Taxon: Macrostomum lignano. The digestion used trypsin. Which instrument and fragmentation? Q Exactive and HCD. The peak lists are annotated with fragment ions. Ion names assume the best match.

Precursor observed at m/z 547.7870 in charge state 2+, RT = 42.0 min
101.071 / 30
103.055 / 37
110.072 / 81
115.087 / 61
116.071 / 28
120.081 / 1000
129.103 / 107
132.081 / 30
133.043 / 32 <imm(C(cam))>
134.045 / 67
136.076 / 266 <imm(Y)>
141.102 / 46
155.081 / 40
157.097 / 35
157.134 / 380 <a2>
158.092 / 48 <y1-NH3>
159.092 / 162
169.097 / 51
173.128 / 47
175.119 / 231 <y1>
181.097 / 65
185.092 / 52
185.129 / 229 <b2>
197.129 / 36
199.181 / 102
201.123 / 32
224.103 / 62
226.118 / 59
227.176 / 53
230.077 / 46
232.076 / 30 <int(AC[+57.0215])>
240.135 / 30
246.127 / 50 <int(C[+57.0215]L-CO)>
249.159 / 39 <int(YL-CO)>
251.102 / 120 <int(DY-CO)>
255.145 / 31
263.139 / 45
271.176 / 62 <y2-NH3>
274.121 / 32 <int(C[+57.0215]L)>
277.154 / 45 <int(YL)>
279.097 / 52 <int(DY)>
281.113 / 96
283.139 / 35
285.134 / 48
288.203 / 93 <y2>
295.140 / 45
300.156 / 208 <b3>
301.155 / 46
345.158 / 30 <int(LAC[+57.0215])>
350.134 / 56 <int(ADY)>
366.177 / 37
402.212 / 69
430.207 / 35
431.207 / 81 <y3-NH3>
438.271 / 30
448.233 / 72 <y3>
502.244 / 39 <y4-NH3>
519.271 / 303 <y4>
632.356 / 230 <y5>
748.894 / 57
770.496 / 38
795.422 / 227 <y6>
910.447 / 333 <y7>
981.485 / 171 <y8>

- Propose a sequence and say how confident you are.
  LADYLAC[+57.0215]LR
ID confidence: near certain, 99%
Lower-ranked matches: nothing close

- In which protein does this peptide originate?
  Spectrin beta chain (BOX15_Mlig003403g1, A0A267EED9), residues 2213 to 2221 (not unique: other genes encoding it, 2).

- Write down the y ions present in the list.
  y1, y2, y3, y4, y5, y6, y7 and y8.

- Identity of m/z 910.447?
  The signal at m/z 910.447 corresponds to y7, namely the last 7 residues (DYLACLR), charge 1+.